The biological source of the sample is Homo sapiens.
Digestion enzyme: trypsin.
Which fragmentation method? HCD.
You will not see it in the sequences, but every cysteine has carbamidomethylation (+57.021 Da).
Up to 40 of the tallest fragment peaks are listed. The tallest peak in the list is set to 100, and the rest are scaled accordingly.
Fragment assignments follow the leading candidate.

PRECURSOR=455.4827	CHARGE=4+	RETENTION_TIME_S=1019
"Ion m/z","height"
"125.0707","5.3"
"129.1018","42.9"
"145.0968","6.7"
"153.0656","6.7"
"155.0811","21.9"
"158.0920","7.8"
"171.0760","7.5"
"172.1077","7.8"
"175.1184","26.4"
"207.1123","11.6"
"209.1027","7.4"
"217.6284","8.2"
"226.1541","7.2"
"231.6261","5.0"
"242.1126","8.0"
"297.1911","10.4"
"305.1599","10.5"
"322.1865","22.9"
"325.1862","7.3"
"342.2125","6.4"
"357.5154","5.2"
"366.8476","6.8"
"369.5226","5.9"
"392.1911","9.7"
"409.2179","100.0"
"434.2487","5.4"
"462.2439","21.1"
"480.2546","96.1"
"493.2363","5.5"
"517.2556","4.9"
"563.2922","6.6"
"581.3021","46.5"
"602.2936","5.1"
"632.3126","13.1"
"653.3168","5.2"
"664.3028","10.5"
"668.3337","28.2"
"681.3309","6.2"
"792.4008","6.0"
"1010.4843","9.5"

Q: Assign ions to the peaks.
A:
* 175.1184 = y1 +R
* 322.1865 = y2 +F
* 409.2179 = y3 +S
* 480.2546 = y4 +A
* 581.3021 = y5 +T
* 668.3337 = y6 +S
* 1010.4843 = y10
* 493.2363 = y14 3+
* 172.1077 = b1 +[Carbamyl]-K
* 342.2125 = b3 +VA
* 681.3309 = b6 +HSD
* 158.0920 = y1-NH3
* 305.1599 = y2-NH3
* 392.1911 = y3-NH3
* 563.2922 = y5-H2O
* 325.1862 = b3-NH3
* 462.2439 = b4-NH3
* 231.6261 = b4-NH3 2+
* 664.3028 = b6-NH3
* 792.4008 = b7-NH3
* 517.2556 = b10-NH3 2+
* 155.0811 = internal PG
* 209.1027 = internal AH
* 226.1541 = internal KP
* 242.1126 = internal PGS

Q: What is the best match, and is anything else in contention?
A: [Carbamyl]-KVAHSDKPGSTSTASFR
Probability: 99%

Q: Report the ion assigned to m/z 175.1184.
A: Ion: y1. m/z: 175.1184. Corresponds to the last residue (R), charge 1+.

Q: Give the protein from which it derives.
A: Vesicle-associated membrane protein-associated protein A (VAPA, Q9P0L0), residues 205 to 221.

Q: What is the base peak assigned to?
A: The m/z 409.2179 peak is y3, meaning the last 3 residues (SFR), charge 1+.

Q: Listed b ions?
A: b1, b3 and b6.